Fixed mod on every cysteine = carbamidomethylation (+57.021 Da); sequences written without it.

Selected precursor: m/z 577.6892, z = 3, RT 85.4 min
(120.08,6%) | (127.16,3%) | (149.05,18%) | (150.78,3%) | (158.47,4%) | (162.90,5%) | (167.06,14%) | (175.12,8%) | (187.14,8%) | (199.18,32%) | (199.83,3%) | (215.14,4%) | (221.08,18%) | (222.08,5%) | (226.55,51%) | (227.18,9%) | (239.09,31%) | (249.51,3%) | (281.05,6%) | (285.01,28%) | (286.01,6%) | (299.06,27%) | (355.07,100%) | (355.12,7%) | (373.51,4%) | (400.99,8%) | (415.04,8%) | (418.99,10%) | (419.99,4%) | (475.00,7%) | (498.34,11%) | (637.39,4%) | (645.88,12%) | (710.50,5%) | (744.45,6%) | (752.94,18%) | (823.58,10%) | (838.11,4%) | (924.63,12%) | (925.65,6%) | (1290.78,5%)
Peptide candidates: {"IITLGGDHTIVLPLLR": 0.90}
PTMs: none; Calculated monoisotopic mass: 1730.0454 Da; Error: +0.2 ppm; Bond coverage: 7 of 15; Observed mass: 1730.046 Da
Fragment annotation:
- y1, 175.12
- y4, 498.34
- y6, 710.50
- y7, 823.58
- y8, 924.63
- y12++, 645.88
- y14++, 752.94
- b2, 227.18
- a2, 199.18

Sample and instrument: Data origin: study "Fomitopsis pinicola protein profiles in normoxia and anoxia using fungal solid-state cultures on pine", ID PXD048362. The sample was sourced from Fomitopsis pinicola. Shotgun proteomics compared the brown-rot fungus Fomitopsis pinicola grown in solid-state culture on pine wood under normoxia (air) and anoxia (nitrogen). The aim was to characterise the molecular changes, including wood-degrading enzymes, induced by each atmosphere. Proteins were subjected to digestion with trypsin. The spectra were recorded on Orbitrap Exploris 480.